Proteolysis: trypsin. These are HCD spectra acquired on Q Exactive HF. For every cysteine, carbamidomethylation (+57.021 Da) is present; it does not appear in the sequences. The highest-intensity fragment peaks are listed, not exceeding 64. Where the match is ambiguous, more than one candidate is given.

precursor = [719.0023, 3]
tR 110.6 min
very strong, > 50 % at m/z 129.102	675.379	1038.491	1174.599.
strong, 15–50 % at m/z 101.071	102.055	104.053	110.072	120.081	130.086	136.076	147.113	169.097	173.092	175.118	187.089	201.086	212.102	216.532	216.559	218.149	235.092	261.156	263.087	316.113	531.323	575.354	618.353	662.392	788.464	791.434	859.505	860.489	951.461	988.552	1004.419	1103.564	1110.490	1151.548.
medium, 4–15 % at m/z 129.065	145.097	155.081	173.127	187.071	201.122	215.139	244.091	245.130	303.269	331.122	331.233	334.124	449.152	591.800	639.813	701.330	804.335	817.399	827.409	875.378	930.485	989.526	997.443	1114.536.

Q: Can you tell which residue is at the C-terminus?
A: Lysine [K].

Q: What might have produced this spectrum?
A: ATGEESTQAEISCESPFLAK
Probability: 0.99

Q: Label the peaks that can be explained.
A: imm. Q = 101.071; imm. E = 102.055; imm. F = 120.081; y1-H2O+ = 129.102; y1-NH3+ = 130.086; a2+ = 145.097; y1+ = 147.113; b2-H2O+ = 155.081; b2+ = 173.092; y2-NH3+ = 201.122; b3-H2O+ = 212.102; y2+ = 218.149; int(GEE) = 316.113; y3+ = 331.233; y5+ = 575.354; y6+ = 662.392; y7+ = 791.434; b8+ = 804.335; b9+ = 875.378; y8+ = 951.461; b10+ = 1004.419; y9+ = 1038.491
Probably mixed in: MMADEALGSGLVSR (2+), giving y1+ = 175.118; b2+ = 263.087; b3+ = 334.124; b4+ = 449.152; y5+ = 531.323; y6+ = 618.353; y7+ = 675.379; y8+ = 788.464; y9+ = 859.505; y11+ = 1103.564; y12+ = 1174.599